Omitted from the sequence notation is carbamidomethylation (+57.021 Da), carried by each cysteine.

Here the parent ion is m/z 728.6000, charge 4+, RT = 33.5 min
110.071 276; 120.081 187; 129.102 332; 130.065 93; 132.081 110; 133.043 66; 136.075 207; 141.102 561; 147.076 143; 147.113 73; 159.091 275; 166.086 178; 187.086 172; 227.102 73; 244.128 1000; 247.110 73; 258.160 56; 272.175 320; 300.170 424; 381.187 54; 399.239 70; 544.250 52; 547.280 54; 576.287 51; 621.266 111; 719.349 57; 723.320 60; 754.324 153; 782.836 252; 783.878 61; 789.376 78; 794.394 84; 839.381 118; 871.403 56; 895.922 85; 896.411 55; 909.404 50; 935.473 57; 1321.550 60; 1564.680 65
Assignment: LWVM(+15.99)PNHQVLLGPEEDQDHIYHPQ
Match confidence: firm, 99%
Close rivals: n/a
Error: -1.7 ppm
Backbone bonds with an ion: 12 of 23
Protein match: Proline-rich acidic protein 1 (PRAP1, Q96NZ9)
Stretches of unproven order: L1-W2, P5-V9, P13-D18, H19-I20
Assigned peaks:
110.071  immonium H
136.075  immonium Y
147.076  y_1
159.091  immonium W
227.102  y_2-NH3
244.128  y_2
247.110  internal VM(+15.99)
272.175  a_2
300.170  b_2
381.187  y_3
399.239  b_3
544.250  y_4
576.287  internal PNHQV
754.324  y_12 2+
782.836  y_13 2+
789.376  y_20 3+
794.394  y_6
839.381  y_14 2+
871.403  y_22 3+
895.922  y_15 2+

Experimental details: Species: Homo sapiens. Sample conditions: material: urine; clinical group: healthy; extract: protein fraction (ultrafiltration retentate, digested); fraction: fraction 7-9; method: LC-MS/MS, Q Exactive. The fragmentation method was HCD.